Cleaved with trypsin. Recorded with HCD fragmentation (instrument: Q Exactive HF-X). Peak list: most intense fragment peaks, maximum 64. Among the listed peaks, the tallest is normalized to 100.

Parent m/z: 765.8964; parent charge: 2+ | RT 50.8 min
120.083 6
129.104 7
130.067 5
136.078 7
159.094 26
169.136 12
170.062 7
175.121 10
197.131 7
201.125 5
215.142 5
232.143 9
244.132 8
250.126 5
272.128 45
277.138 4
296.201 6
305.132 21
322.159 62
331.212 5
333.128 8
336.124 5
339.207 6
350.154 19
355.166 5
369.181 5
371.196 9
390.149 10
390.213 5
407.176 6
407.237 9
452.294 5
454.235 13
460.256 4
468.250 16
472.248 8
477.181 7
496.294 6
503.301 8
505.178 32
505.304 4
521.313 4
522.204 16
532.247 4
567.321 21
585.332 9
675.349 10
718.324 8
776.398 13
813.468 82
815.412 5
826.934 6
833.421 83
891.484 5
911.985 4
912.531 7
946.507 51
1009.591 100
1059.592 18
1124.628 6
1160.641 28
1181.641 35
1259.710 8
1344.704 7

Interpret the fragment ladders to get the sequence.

The precursor is at m/z 765.8964, its charge is 2+, and its neutral mass is 1529.778 Da.

y ladder (C-terminus first), start = water + proton (19.018):
y1 175.121: +156.103 = R
y3 390.213: +215.092 = maybe N + T, or Q + S; order not shown
y4 503.301: +113.088 = L/I
y? 813.468: +310.167 = residues left unassigned
y? 912.531: +99.063 = V
y? 1009.591: +97.060 = P
y? 1124.628: +115.037 = D
y? 1181.641: +57.013 = G
y? 1344.704: +163.063 = Y
Spacing between the final y ion and MH+: 186.08 = W

b series from the N-terminal end, starting value H+ (1.007):
b2 350.154: +349.147 = maybe W + Y; order not shown
b3 407.176: +57.022 = G
b4 522.204: +115.028 = D
b6 718.324: +196.120 = maybe P + V; order not shown

Sequence with mass gaps: WYGDPV<310.167>L<215.092>R. Leu and Ile weigh the same, so both are written L.

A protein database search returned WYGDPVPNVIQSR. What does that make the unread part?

PNV accounts for the 310.167 gap (calc. 310.164).
QS accounts for the 215.092 gap (calc. 215.091).
Its calculated mass is 1529.763 Da, and the precursor gives 1529.778.

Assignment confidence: 99%
Labelled peaks: [(136.08, "imm Y"), (159.09, "imm W"), (169.14, "internal PV-CO"), (175.12, "y1"), (197.13, "internal PV"), (322.16, "a2"), (336.12, "internal YGD"), (350.15, "b2"), (369.18, "internal GDPV"), (390.21, "y3"), (407.18, "b3"), (407.24, "y7^2+"), (496.29, "y9-H2O^2+"), (503.30, "y4"), (505.30, "y9^2+"), (522.20, "b4"), (718.32, "b6"), (813.47, "y7"), (912.53, "y8"), (1009.59, "y9"), (1124.63, "y10"), (1181.64, "y11"), (1344.70, "y12")]